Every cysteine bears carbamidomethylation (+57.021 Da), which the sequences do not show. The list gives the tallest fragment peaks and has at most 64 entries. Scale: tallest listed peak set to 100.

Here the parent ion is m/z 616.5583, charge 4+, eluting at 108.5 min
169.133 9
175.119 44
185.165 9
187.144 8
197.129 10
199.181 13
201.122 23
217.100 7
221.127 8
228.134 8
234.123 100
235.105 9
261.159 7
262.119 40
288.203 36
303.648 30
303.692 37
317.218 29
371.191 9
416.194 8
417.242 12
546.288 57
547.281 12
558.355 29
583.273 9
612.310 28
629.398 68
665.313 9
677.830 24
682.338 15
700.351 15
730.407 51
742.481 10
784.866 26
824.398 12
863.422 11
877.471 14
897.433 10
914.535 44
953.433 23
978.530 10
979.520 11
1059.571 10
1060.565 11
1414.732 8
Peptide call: NFSGKPEHVINMMTFLAEELR
Probability correct: 0.99
Formula: C109H171N29O32S2
Mass error: -1.8 ppm
Matched intensity: 48%
Bonds covered: 10 of 20
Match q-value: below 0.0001
Species: Streptococcus mutans
Stretches of unproven order: N1-F2, S3-N11, L16-A17
Fragment matches: {"175.119": "y1+", "228.134": "IN internal", "234.123": "a2+", "235.105": "FS internal", "261.159": "FL internal", "262.119": "b2+", "288.203": "y2+", "417.242": "y3+", "546.288": "y4+", "612.310": "b11++", "677.830": "b12++", "730.407": "y6+", "784.866": "b14-H2O++", "877.471": "y7+", "978.530": "y8+"}

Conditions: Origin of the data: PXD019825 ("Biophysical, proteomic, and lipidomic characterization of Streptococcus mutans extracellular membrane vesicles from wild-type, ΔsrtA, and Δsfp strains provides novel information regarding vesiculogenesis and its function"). This one is from Streptococcus mutans serotype C. Sample conditions: material: cytoplasmic membrane; medium: Terleckyj defined medium; genotype: wild type. Proteolysis: trypsin. Tandem mass spectra were obtained on Q Exactive HF.